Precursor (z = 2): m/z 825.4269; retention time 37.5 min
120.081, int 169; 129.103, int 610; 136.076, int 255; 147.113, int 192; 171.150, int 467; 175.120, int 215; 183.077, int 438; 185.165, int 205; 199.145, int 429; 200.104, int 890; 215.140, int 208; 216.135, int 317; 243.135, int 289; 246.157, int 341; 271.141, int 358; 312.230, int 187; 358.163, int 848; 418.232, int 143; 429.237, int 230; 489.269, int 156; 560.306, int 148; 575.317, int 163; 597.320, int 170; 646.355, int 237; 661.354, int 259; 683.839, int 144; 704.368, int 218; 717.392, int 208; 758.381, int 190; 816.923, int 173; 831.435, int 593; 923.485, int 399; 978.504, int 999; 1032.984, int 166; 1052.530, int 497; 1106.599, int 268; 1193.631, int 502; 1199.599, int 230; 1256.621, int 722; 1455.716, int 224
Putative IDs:
- VPKSSAFAESALSEAR (strong)
Monoisotopic mass: 1648.8420 Da
Mass error: -1.7 ppm
Share of listed intensity explained: 11%
Cleavages seen: 5 of 15
Neutral mass: 1648.839 Da
Peak labels:
120.081 → imm F
175.120 → y1
246.157 → y2
575.317 → y5
646.355 → y6
717.392 → b7
816.923 → p-NH3^2

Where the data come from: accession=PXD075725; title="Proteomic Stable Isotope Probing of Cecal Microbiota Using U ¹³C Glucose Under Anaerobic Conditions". Proteins extracted from anaerobic cultures, FASP trypsin digestion (30 kDa filters), desalted; 1 µg peptides on XSelect CSH C18 nanoLC, 90 min gradient, Orbitrap Fusion DDA, HCD MS2 at 30,000 resolution, 5 m/z isolation window. Recorded for this sample: organism: mouse cecal microbiota; treatment: 100% U-13C glucose labelling; medium: deoxygenated M9 medium with 0.3 g/L sodium thioglycolate; setting: anaerobic incubation. The peptides result from digestion with trypsin. The instrument was Orbitrap Fusion Lumos, and the fragmentation method was HCD.